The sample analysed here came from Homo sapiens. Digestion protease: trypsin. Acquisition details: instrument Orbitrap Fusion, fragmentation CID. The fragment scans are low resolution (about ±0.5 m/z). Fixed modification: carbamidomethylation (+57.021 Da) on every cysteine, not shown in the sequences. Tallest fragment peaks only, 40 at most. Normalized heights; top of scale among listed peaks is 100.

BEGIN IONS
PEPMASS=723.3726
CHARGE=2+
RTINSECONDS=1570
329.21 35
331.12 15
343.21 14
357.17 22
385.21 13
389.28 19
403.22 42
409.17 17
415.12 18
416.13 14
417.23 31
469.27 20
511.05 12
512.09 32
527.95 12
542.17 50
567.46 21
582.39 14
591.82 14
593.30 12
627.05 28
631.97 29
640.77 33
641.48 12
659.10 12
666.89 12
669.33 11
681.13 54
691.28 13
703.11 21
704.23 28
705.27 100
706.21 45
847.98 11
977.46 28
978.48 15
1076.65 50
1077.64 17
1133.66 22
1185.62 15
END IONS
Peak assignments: 469.27 -> y4, 582.39 -> y5 +I, 669.33 -> y6 +S, 1185.62 -> y11, 593.30 -> y11^2+, 389.28 -> b7^2+, 977.46 -> b9 +SI, 1076.65 -> b10 +V, 1133.66 -> b11 +G, 567.46 -> b11^2+, 640.77 -> b12^2+ or y12-18^2+, 978.48 -> b9 13C, 1077.64 -> b10 13C
Top candidate: FISDKDASIVGFF - very strong, 99%
PTMs: none
Elemental formula: C69H100N14O20
Calculated mass: 1444.7238 Da
Precursor error: +4.7 ppm
Bond coverage: 6 of 12
Order taken from the database: F1-I2, S3-A7